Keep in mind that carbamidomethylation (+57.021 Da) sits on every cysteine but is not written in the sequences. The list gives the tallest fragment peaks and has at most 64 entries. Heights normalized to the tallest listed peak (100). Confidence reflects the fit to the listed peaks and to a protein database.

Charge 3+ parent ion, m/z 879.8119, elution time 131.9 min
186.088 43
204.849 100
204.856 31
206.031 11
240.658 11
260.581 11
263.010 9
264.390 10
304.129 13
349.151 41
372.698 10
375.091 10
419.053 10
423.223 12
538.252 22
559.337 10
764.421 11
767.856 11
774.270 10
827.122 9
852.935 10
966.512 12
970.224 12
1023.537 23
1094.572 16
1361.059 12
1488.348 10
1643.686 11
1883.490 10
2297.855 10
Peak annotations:
  423.22 y3 +FEK
  538.25 y4 +D
  764.42 y6 +LI
  966.51 y8 +TT
  1023.54 y9 +G
  1094.57 y10 +A
  186.09 b2 +AN
  349.15 b3 +Y
Likeliest peptide: ANYLASPPLVVAYAIAGTTLIDFEK (0.90)
PTMs: none
Calculated monoisotopic mass: 2636.4102 Da
Error: +1.4 ppm
Intensity explained: 35%
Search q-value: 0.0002
Precursor neutral mass: 2636.414 Da

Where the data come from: Digested with trypsin. Spectra were acquired on Q Exactive.